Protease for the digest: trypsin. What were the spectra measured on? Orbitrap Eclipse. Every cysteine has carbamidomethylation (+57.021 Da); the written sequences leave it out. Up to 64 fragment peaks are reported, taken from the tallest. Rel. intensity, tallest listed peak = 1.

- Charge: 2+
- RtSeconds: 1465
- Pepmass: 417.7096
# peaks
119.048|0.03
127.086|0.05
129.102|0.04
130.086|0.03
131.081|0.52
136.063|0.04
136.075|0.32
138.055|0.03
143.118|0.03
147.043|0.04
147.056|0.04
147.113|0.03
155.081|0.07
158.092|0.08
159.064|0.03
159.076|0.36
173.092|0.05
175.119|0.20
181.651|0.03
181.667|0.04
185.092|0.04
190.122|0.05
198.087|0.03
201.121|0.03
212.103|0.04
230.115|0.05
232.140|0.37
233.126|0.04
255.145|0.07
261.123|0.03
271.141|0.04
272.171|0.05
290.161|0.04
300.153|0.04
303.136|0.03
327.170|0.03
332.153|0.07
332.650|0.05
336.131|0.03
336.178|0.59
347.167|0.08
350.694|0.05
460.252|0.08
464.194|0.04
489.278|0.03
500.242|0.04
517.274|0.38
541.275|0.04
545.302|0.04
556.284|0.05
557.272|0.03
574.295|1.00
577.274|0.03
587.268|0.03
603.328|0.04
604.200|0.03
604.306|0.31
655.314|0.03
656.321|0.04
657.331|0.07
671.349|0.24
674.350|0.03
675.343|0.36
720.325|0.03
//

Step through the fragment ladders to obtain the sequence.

At charge 2+, a precursor m/z of 417.7096 gives a neutral mass of 833.405 Da.

y ladder (C-terminus first), start = water + proton (19.018):
y1 175.119: +156.101 = R
y2 272.171: +97.052 = P
y4 460.252: +188.081 = a gap consistent with G + M, or S + T
y5 517.274: +57.022 = G
y6 574.295: +57.021 = G
y7 671.349: +97.054 = P
MH+ exceeds the last y ion by 163.06, corresponding to Y

Together the steps give YPGG(188.081 Da)PR, with each open stretch written as its mass.

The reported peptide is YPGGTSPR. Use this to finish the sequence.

- TS: calculated 188.080, observed 188.081
Total: 833.403 Da calculated, 833.405 Da from the precursor.

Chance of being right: 99%
Interpreted peaks: 127.086 [internal PG-28] | 131.081 [internal GT-28] | 136.075 [immonium Y] | 155.081 [internal PG] | 158.092 [y1-17] | 159.076 [internal GT] | 175.119 [y1] | 185.092 [internal SP] | 212.103 [internal PGG] | 233.126 [a2] | 255.145 [y2-17] | 261.123 [b2] | 272.171 [y2] | 327.170 [y7-18^2] | 336.178 [y7^2] | 460.252 [y4] | 500.242 [y5-17] | 517.274 [y5] | 556.284 [y6-18] | 557.272 [y6-17] | 574.295 [y6] | 671.349 [y7]